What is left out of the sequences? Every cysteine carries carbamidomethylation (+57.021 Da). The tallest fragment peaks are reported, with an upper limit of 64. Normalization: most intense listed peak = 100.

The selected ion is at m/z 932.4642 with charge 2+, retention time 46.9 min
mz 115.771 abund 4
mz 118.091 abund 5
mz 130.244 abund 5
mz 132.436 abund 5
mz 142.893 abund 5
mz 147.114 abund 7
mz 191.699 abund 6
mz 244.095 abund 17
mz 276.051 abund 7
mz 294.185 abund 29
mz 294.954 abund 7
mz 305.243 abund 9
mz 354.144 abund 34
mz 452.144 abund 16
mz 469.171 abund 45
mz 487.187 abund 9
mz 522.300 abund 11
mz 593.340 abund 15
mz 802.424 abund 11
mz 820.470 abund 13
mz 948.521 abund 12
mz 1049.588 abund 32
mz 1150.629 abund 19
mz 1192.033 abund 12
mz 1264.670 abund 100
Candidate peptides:
1. ENQDINTTQNIAEVFK, probability 99%
Molecular formula: C79H126N22O30
Theoretical neutral mass: 1862.9010 Da
Mass error: +6.9 ppm
From protein: Mucin-15 (MUC15, Q8N387)
Position in protein: 25-40
Protein's organism: Homo sapiens
Observed mass: 1862.914 Da
Fragment ions:
ion	m/z
y11	1264.670
b4-H2O	469.171
b3-H2O	354.144
y9	1049.588
y2	294.185
y10	1150.629
b2	244.095
y5	593.340
y7	820.470
y8	948.521
y4	522.300
y14-NH3²⁺	802.424
b4	487.187
y1	147.114

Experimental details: Organism(s): Homo sapiens. Digestion protease: trypsin. Method used for fragmentation: HCD.